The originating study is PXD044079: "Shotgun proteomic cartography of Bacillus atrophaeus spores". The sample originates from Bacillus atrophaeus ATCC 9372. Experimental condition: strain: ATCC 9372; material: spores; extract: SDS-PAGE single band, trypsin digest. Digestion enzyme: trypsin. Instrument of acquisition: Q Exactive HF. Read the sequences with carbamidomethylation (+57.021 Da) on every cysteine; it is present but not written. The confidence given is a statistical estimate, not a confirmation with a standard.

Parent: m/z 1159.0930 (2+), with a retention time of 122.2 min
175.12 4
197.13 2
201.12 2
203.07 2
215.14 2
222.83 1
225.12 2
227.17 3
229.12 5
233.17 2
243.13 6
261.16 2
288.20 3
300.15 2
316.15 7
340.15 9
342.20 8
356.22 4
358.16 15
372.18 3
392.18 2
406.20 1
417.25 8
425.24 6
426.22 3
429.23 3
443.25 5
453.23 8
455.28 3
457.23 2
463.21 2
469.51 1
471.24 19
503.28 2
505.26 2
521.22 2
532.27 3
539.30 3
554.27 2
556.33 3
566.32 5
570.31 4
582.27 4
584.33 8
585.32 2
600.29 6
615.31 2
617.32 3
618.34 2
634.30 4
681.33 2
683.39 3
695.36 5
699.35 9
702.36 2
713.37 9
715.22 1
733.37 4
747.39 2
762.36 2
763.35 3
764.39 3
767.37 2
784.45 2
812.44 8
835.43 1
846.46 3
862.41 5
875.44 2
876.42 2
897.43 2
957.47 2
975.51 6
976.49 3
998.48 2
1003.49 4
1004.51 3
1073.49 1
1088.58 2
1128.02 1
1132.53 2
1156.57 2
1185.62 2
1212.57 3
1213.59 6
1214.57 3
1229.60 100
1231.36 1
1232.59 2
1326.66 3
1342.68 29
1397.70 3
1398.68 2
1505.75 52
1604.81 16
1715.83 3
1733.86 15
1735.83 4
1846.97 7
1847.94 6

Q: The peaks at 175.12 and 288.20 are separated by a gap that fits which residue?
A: Observed difference: 113.08. Matching residue: leucine or isoleucine (L/I). Residue mass: 113.08.

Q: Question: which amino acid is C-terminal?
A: Arginine, symbol R.

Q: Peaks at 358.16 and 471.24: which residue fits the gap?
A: It works out to 113.08, which fits leucine or isoleucine (L/I) (residue mass 113.08).

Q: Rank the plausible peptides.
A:
  ELDILEVYLPEQLTEDELR (almost certain)

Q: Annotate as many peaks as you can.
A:
175.12  y1
201.12  internal LD-CO
215.14  a2
225.12  b2-H2O
227.17  internal IL
229.12  internal LD
243.13  b2
288.20  y2
340.15  b3-H2O
342.20  internal LDI
356.22  internal ILE
358.16  b3
392.18  internal EVY
417.25  y3
443.25  a4
453.23  b4-H2O
455.28  internal LDIL
471.24  b4
505.26  internal LEVY
532.27  y4
556.33  a5
566.32  b5-H2O
584.33  b5
615.31  y10^2
695.36  b6-H2O
713.37  b6
762.36  y6
784.45  a7
812.44  b7
875.44  y7
975.51  b8
1003.49  y8
1088.58  b9
1132.53  y9
1185.62  b10
1212.57  y10-NH3
1229.60  y10
1342.68  y11
1505.75  y12
1604.81  y13
1715.83  y14-H2O
1733.86  y14
1846.97  y15
Probably co-isolated: SDILFFNTLFDENASNHLAIGSAYAFNIEGGK/3 at m/z 1159.24, with b2 203.07, y3 261.16, b3 316.15, b4 429.23, y5 503.28, y7 764.39, y8 835.43, y11 1156.57, y12 1213.59, y14 1397.70